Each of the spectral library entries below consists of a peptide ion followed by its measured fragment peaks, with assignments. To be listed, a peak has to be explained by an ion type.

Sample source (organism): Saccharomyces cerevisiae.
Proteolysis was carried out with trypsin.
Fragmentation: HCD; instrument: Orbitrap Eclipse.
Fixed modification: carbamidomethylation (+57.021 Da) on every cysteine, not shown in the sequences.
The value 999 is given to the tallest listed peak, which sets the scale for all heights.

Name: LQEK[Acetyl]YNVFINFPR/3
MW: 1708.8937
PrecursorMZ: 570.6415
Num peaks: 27
175.1195 79 y1+
228.1354 53 internal-IN
242.1507 132 b2+
255.1460 177 y2-NH3+
272.1727 144 y2+
278.1147 74 internal-YN
282.1462 119 internal-EK[Acetyl]-H2O
300.1566 102 internal-EK[Acetyl]
334.1765 42 internal-K[Acetyl]Y
371.1934 59 b3+
375.2039 52 internal-FIN
409.7068 47 b6++
419.2417 172 y3+
428.2155 74 internal-QEK[Acetyl]
448.2207 52 internal-K[Acetyl]YN
459.2419 62 b7++
516.2576 90 y4-NH3+
533.2847 921 y4+
541.2999 297 b4+
646.3690 945 y5+
704.3631 131 b5+
793.4377 999 y6+
801.3807 87 b6-NH3+
818.4064 235 b6+
892.5058 118 y7+
900.4508 60 b7-NH3+
917.4753 183 b7+
Assignment confidence: 99%

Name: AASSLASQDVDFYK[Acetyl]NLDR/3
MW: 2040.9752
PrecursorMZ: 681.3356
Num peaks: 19
175.1195 511 y1+
185.1291 135 internal-LA
244.0933 172 internal-QD
272.1614 227 internal-SLA
290.1476 206 y2+
299.1364 133 b4-H2O+
331.1256 214 internal-SQD
403.2314 198 y3+
412.2208 148 b5-H2O+
425.7254 128 y6++
430.2304 171 b5+
517.2743 813 y4+
687.3798 999 y5+
850.4426 832 y6+
997.5112 518 y7+
1112.5376 980 y8+
1211.6034 188 y9+
1326.6328 192 y10+
1327.6394 195 y10+ 13C
Assignment confidence: 99%

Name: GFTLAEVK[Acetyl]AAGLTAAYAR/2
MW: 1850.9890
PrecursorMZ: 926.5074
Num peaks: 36
175.1195 84 y1+
177.1028 78 a2+
187.1447 37 internal-TL-CO
205.0977 67 b2+
215.1402 38 internal-TL
246.1567 74 y2+
288.1356 231 b3-H2O+
306.1461 284 b3+
314.1724 47 internal-LAE
377.1833 48 internal-AAYA
401.2196 110 b4-H2O+
409.2206 82 y3+
419.2304 58 b4+
462.2728 56 a5+
470.2625 40 internal-AEVK[Acetyl]
472.2563 75 b5-H2O+
480.2579 83 y4+
490.2681 74 b5+
551.2957 98 y5+
591.3161 44 a6+
601.3004 113 b6-H2O+
619.3105 107 b6+
652.3435 191 y6+
700.3695 65 b7-H2O+
718.3795 59 b7+
765.4276 112 y7+
822.4496 612 y8+
893.4867 661 y9+
964.5239 921 y10+
1134.6295 999 y11+
1233.7002 500 y12+
1344.7321 44 y13-H2O+
1362.7430 489 y13+
1433.7816 367 y14+
1546.8660 37 y15+
1547.8658 44 y15+ 13C
Assignment confidence: 99%